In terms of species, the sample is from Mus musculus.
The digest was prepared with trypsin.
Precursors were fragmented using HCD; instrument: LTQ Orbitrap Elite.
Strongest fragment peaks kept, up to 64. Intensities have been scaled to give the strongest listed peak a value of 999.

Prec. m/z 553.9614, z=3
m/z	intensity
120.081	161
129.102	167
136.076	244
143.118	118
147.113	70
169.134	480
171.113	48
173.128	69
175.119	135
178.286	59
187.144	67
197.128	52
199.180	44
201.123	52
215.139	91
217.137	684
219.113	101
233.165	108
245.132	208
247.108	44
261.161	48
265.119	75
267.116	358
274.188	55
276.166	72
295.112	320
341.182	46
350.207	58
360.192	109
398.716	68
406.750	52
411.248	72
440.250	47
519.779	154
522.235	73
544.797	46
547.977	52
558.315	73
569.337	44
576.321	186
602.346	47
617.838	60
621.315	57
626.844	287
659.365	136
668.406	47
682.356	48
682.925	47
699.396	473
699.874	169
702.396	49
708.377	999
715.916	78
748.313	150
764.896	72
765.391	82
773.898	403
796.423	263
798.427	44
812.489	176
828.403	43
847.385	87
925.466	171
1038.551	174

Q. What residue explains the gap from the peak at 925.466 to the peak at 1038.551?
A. The difference is 113.085, which corresponds to leucine or isoleucine (L/I), residue mass 113.084.

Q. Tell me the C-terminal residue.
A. The residue is arginine (R).

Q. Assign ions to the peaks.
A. 708.377 = y11++; 217.137 = a2; 773.898 = y12++; 267.116 = internal MY-CO; 295.112 = internal MY; 626.844 = y10++; 796.423 = y6; 136.076 = immonium Y; 245.132 = b2; 576.321 = y9++; 1038.551 = y8; 925.466 = y7; 120.081 = immonium F; 519.779 = y8++; 659.365 = y5; 175.119 = y1; 215.139 = internal TI; 765.391 = y12-NH3++; 265.119 = internal YT; 558.315 = y4; 764.896 = y12-H2O++; 411.248 = y3; 398.716 = y6++; 187.144 = internal TI-CO; 617.838 = y10-H2O++; 274.188 = y2; 197.128 = internal TI-H2O; 247.108 = internal YT-H2O

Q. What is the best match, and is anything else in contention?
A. IMYTILEHTFHVR (confidence 0.99)

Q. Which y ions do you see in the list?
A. y1, y2, y3, y4, y5, y6, y7, y8, y9, y10, y11 and y12.

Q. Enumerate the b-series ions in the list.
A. b2.

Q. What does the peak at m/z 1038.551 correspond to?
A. The ion y8 gives the peak at m/z 1038.551; it corresponds to the last 8 residues (LEHTFHVR), charge 1+.